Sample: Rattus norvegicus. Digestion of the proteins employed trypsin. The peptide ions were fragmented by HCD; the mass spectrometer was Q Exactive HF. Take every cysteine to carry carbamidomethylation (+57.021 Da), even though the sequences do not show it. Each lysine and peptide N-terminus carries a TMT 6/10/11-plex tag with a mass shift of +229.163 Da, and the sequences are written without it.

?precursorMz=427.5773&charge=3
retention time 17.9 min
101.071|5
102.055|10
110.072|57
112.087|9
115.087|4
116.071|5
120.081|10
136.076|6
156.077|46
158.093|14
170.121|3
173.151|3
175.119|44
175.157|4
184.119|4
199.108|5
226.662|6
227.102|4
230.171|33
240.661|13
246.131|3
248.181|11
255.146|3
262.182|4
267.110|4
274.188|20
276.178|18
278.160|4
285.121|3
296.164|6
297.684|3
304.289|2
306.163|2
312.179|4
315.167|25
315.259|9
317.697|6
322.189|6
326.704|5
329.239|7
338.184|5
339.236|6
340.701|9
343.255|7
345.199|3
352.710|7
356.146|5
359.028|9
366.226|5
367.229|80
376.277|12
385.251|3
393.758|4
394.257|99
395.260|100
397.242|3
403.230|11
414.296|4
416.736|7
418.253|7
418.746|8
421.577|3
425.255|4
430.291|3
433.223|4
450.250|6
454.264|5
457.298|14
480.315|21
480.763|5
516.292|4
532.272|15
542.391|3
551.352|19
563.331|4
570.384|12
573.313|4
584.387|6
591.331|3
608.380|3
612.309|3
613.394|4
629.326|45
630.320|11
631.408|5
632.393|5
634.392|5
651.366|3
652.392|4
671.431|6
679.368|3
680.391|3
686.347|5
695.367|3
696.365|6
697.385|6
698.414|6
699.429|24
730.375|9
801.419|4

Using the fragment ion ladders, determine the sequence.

The precursor appears at m/z 427.5773 with charge 3+; its neutral mass is 1279.710 Da.

y ions in order from the C-terminus, measured from water plus a proton (19.018):
y1 175.119: +156.101 = R
y2 274.188: +99.069 = V
y3 403.230: +129.042 = E
y4 532.272: +129.042 = E
y5 629.326: +97.054 = P
y6 730.375: +101.049 = T
y7 801.419: +71.044 = A
Intact peptide (MH+) less the final y ion: 479.30 = possibly H + L/I, after taking off the terminal +229.16 (order not shown)

b ions, from the N-terminus, starting at a proton (1.007):
b1 367.229: +366.222 = H with the terminal +229.16
b2 480.315: +113.086 = L/I
b3 551.352: +71.037 = A
b4 652.392: +101.040 = T

The match is HIATPEEVR (calculated mass 1279.709 Da). Caveat: nothing in these steps tells L from I.

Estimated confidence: secure
Ions assigned: 175.119 is y1, 274.188 is y2, 403.230 is y3, 532.272 is y4, 629.326 is y5, 315.167 is y5(2+), 730.375 is y6, 801.419 is y7, 367.229 is b1, 184.119 is b1(2+), 480.315 is b2, 240.661 is b2(2+), 551.352 is b3, 276.178 is b3(2+), 652.392 is b4, 326.704 is b4(2+), 158.093 is y1-NH3, 306.163 is y5-H2O(2+), 634.392 is b4-H2O, 317.697 is b4-H2O(2+), 366.226 is b5-H2O(2+), 339.236 is a1, 421.577 is parent-H2O(3+), 356.146 is PEE internal, 102.055 is immonium E, 110.072 is immonium H, 112.087 is immonium R-NH3, 230.171 is intact tag